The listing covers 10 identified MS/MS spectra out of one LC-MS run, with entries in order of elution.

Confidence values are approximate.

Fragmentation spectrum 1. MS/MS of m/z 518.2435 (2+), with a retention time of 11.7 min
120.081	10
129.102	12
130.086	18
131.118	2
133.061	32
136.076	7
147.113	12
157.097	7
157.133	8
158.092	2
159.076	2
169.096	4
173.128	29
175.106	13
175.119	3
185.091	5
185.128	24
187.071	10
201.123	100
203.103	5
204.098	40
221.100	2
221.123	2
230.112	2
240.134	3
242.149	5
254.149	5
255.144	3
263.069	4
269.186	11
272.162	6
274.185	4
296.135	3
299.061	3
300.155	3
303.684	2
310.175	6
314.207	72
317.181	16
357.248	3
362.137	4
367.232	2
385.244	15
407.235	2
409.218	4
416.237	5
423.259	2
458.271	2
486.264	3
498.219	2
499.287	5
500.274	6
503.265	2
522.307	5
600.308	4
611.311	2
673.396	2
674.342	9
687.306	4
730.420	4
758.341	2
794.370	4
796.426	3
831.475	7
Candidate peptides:
1. M[Oxidation]DVSESVPR (90%)
What each peak is: 175.119 is y1, 458.271 is y4, 674.342 is y6, 263.069 is b2, 362.137 is b3, 158.092 is y1-NH3, 255.144 is y2-NH3, 221.123 is y4-NH3^2

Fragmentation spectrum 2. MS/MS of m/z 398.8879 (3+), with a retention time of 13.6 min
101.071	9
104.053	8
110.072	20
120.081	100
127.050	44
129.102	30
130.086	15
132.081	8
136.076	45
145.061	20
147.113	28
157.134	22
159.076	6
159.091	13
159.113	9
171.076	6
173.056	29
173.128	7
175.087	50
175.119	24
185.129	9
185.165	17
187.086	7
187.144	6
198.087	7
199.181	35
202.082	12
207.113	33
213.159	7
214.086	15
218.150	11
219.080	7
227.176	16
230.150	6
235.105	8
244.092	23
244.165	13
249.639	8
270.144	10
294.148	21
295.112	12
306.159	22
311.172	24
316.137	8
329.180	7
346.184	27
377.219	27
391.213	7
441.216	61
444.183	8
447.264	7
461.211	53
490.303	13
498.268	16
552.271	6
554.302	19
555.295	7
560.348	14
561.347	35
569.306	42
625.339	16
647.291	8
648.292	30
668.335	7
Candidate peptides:
1. SNIVLGHTEPK (90%)
What each peak is: 147.113 is y1, 244.165 is y2, 306.159 is y5^2, 668.335 is y6, 391.213 is y7^2, 554.302 is y10^2, 202.082 is b2, 129.102 is y1-H2O, 130.086 is y1-NH3, 110.072 is immonium H

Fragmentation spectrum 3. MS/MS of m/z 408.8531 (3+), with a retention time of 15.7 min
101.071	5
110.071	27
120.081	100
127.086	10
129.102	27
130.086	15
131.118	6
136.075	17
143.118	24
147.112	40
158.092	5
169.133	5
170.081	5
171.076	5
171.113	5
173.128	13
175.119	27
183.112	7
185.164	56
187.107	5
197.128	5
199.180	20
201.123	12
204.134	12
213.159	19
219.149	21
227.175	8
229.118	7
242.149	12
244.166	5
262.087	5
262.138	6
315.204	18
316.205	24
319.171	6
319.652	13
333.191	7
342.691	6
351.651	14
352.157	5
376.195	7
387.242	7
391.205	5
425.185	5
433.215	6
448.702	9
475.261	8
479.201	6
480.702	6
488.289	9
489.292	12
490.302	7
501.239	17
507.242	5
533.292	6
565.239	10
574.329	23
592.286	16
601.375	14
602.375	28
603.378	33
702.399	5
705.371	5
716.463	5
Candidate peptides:
1. FVEFHGEGM[Oxidation]R (90%)
What each peak is: 175.119 is y1, 565.239 is y5, 351.651 is y6^2, 425.185 is y7^2, 158.092 is y1-NH3, 501.239 is y5-CH4SO, 319.652 is y6-CH4SO^2, 480.702 is y8-H2O^2, 219.149 is a2, 110.071 is immonium H, 120.081 is immonium F

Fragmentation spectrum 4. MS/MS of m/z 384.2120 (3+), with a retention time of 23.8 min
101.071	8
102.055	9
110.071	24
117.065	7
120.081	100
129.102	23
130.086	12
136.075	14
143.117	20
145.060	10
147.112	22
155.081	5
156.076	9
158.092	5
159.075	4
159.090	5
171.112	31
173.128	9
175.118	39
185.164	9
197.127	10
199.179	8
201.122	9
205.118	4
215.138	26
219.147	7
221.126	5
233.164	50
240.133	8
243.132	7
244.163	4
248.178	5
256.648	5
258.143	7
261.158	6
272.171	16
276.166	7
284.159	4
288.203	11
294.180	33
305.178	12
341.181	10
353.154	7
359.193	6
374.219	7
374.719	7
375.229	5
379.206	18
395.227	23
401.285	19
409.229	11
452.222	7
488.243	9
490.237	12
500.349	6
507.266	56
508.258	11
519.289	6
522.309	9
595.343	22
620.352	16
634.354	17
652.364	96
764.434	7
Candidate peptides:
1. SGEIELLHPR (90%)
What each peak is: 175.118 is y1, 272.171 is y2, 409.229 is y3, 205.118 is y3^2, 522.309 is y4, 764.434 is y6, 145.060 is b2, 158.092 is y1-NH3, 117.065 is a2, 102.055 is immonium E, 110.071 is immonium H

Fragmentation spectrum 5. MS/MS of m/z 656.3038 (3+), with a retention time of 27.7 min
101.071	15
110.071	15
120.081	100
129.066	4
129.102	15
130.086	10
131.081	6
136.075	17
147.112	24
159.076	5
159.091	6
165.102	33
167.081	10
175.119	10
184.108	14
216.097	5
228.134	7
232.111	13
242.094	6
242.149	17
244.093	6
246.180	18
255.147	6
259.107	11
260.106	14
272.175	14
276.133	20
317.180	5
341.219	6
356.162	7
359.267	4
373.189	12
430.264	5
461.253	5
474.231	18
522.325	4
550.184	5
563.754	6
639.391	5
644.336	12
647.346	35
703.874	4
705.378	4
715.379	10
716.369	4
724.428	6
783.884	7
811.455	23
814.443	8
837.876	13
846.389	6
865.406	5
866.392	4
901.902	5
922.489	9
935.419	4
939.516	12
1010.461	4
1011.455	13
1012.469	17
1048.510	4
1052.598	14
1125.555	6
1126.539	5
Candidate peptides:
1. FQQDDAHIFC[Carbamidomethyl]TTEQVK (90%)
What each peak is: 147.112 is y1, 246.180 is y2, 705.378 is y6, 865.406 is y7, 1012.469 is y8, 1125.555 is y9, 846.389 is y14^2, 276.133 is b2, 129.102 is y1-H2O, 130.086 is y1-NH3, 837.876 is y14-NH3^2, 259.107 is b2-NH3, 901.902 is b15-H2O^2, 101.071 is immonium Q, 110.071 is immonium H, 120.081 is immonium F
Probably co-isolated: QMLQSTTYIVK (2+), giving 260.106 is b2, 359.267 is y3, 373.189 is b3, 522.325 is y4, 811.455 is y7, 939.516 is y8, 1052.598 is y9

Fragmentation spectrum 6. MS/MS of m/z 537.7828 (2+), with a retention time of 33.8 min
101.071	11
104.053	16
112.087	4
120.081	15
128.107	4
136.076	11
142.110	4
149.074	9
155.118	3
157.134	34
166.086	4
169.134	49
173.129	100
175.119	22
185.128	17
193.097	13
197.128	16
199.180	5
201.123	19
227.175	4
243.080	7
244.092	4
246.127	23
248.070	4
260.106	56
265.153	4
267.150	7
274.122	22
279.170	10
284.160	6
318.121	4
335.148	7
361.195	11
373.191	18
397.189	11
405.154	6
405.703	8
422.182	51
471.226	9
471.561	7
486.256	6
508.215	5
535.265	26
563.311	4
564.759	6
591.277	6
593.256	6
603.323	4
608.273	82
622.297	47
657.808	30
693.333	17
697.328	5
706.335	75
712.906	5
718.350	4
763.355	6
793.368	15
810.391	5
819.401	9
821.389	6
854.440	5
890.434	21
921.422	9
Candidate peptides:
1. ALATDEWLR (90%)
What each peak is: 175.119 is y1, 603.323 is y4, 718.350 is y5, 819.401 is y6, 890.434 is y7, 185.128 is b2, 157.134 is a2, 112.087 is immonium R-NH3

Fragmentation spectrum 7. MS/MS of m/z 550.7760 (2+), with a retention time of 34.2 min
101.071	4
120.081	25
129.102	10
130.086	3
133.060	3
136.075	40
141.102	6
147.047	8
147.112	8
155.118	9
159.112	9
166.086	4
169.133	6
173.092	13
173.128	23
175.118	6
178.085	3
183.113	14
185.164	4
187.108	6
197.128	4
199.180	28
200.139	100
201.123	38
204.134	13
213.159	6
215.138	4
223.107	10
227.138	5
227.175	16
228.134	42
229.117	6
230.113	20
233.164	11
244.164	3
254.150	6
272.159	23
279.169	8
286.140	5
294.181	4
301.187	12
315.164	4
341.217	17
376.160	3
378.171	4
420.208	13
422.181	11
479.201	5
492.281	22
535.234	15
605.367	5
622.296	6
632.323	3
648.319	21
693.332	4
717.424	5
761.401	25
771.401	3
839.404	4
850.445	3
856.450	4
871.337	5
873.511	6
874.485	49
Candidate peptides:
1. YSNMIPTFK (99%)
What each peak is: 147.112 is y1, 294.181 is y2, 492.281 is y4, 605.367 is y5, 850.445 is y7, 129.102 is y1-H2O, 130.086 is y1-NH3, 223.107 is a2, 120.081 is immonium F, 136.075 is immonium Y
Probably co-isolated: NILLLDSEGK (2+), giving 204.134 is y2, 228.134 is b2, 341.217 is b3, 420.208 is y4, 535.234 is y5, 648.319 is y6, 761.401 is y7, 874.485 is y8

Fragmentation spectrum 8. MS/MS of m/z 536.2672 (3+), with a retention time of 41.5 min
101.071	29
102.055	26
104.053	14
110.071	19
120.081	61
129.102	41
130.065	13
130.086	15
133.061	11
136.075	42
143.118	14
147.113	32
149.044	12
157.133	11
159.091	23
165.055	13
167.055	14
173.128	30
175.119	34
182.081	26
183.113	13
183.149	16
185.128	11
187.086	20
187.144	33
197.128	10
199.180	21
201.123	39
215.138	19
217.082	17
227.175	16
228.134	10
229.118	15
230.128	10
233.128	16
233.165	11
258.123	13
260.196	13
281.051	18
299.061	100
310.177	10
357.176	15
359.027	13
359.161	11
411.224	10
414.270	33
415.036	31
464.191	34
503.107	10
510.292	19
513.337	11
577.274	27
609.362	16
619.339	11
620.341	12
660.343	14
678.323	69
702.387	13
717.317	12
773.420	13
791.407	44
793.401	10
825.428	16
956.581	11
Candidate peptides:
1. AWTTQEVITLC[Carbamidomethyl]ER (99%)
What each peak is: 175.119 is y1, 464.191 is y3, 577.274 is y4, 678.323 is y5, 791.407 is y6, 258.123 is b2, 717.317 is b6, 230.128 is a2, 101.071 is immonium Q, 102.055 is immonium E, 159.091 is immonium W

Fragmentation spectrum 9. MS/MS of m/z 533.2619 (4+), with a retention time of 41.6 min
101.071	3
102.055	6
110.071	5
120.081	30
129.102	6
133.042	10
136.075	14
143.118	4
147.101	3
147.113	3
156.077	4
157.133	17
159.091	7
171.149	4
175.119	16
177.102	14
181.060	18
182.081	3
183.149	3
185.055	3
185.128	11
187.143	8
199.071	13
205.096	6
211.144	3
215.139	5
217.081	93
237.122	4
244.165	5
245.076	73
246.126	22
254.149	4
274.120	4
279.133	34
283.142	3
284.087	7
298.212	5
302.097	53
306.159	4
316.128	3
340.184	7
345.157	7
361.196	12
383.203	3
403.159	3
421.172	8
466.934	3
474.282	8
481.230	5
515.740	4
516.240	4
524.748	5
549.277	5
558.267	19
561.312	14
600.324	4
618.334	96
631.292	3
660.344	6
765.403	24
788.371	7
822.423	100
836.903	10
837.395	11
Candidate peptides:
1. ALC[Carbamidomethyl]IPGASVHWYDKPEMR (90%)
What each peak is: 175.119 is y1, 306.159 is y2, 660.344 is y5, 631.292 is y9^2, 788.371 is y13^2, 836.903 is y14^2, 558.267 is y14^3, 185.128 is b2, 345.157 is b3, 157.133 is a2, 102.055 is immonium E, 110.071 is immonium H, 133.042 is immonium C(cam), 136.075 is immonium Y, 159.091 is immonium W

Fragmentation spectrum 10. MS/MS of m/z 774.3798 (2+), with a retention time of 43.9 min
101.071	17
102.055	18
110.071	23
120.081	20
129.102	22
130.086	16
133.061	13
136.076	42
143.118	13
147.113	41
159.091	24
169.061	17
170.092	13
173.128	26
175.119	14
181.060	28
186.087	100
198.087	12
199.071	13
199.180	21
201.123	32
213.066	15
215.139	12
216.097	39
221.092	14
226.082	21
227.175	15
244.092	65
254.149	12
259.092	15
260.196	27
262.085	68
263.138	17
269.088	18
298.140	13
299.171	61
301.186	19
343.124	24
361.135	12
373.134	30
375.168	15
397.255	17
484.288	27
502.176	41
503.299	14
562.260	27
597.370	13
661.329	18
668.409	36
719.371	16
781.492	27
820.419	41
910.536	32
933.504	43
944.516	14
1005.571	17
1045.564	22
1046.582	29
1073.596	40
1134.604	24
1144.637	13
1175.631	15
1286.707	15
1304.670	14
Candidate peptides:
1. NEEEIITSEGWLK (99%)
What each peak is: 147.113 is y1, 260.196 is y2, 503.299 is y4, 719.371 is y6, 820.419 is y7, 933.504 is y8, 1046.582 is y9, 1175.631 is y10, 1304.670 is y11, 244.092 is b2, 373.134 is b3, 502.176 is b4, 129.102 is y1-H2O, 130.086 is y1-NH3, 226.082 is b2-H2O, 216.097 is a2, 102.055 is immonium E, 159.091 is immonium W

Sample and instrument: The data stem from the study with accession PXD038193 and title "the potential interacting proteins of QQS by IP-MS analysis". In terms of species, the sample is from Arabidopsis thaliana. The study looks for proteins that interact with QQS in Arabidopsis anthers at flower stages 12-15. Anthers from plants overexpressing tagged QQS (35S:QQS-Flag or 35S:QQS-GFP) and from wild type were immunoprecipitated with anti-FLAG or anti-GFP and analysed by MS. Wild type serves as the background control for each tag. Recorded for this sample: material: anthers; time: flower stage 12-15; genotype: wild type; extract: anti-FLAG immunoprecipitation. The digesting enzyme was trypsin. MS/MS on LTQ, fragmentation by HCD.